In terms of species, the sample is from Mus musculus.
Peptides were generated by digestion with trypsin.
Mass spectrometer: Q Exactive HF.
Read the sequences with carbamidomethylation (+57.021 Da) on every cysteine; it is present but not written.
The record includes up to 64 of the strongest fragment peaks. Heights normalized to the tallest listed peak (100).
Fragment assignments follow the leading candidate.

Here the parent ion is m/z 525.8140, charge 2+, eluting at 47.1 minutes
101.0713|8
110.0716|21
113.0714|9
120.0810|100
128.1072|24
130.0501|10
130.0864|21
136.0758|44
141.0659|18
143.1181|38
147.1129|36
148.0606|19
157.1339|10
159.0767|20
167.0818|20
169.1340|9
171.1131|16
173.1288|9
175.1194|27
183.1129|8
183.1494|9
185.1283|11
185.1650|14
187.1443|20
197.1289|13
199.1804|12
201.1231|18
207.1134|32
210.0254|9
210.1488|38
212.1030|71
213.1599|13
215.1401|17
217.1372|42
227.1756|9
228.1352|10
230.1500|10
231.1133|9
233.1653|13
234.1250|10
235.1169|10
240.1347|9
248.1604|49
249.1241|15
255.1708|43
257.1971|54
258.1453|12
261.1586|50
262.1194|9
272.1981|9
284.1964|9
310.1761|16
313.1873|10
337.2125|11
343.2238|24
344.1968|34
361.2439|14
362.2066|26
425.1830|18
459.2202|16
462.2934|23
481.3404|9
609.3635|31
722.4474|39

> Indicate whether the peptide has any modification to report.
The answer is no.

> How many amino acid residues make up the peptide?
Its length is 10 residues.

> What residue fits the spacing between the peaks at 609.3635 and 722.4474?
The observed gap, 113.0839, agrees with the residue mass of leucine or isoleucine (L/I), 113.0841.

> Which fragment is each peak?
y1 +K = 147.1129, y2 +T = 248.1604, y3 +I = 361.2439, y4 +T = 462.2934, y5 +F = 609.3635, y6 +L = 722.4474, b2 +AS = 159.0767, y1-NH3 = 130.0864, y2-H2O = 230.1500, b2-H2O = 141.0659, b3-H2O = 212.1030, internal SAV-H2O = 240.1347, internal SAV = 258.1453, internal AVL = 284.1964, internal LFT-H2O = 344.1968, internal LFT = 362.2066, immonium F = 120.0810

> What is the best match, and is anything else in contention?
1) ASAVLFTITK (confidence 0.99)